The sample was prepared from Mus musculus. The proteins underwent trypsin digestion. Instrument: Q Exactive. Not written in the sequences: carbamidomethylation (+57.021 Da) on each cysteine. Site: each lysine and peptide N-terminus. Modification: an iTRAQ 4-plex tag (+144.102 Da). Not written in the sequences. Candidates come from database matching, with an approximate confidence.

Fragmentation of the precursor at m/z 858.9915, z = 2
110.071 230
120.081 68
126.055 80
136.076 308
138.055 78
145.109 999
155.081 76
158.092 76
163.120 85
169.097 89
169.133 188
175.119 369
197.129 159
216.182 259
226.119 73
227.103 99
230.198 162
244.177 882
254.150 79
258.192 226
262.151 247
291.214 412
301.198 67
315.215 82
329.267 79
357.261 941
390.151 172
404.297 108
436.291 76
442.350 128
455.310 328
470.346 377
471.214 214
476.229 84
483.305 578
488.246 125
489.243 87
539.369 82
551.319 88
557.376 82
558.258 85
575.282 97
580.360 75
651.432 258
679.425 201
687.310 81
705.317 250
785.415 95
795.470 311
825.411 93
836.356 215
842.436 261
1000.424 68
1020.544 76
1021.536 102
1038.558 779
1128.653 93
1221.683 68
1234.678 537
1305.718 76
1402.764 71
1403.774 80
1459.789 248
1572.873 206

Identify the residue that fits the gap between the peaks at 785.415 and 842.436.
The spacing comes out at 57.021. That corresponds to glycine (G), residue mass 57.021.

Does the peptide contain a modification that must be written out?
Negative.

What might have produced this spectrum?
- LGPAPVPVGPLSPESR: near certain, 99%

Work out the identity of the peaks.
145.109 [cleaved tag], 1038.558 [y10], 483.305 [b4], 1234.678 [y12], 175.119 [y1], 455.310 [a4], 842.436 [y8], 651.432 [a6], 1459.789 [y15], 262.151 [y2], 258.192 [b1], 679.425 [b6], 230.198 [a1], 488.246 [y4], 1021.536 [y10-NH3], 575.282 [y5], 785.415 [y7], 825.411 [y8-NH3], 551.319 [int(PVGPLS)], 315.215 [b2], 1403.774 [y14 M+1], 254.150 [int(PVG)], 1020.544 [y10-H2O], 1305.718 [y13], 158.092 [y1-NH3], 580.360 [b5], 226.119 [int(GPA)], 1402.764 [y14]

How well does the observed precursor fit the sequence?
The m/z calculates to 858.9919, so the error is -0.4 ppm.

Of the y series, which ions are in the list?
y1, y2, y4, y5, y7, y8, y10, y12, y13, y14 and y15.

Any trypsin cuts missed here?
No.

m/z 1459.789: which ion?
m/z 1459.789 represents y15, namely the last 15 residues (GPAPVPVGPLSPESR), charge 1+.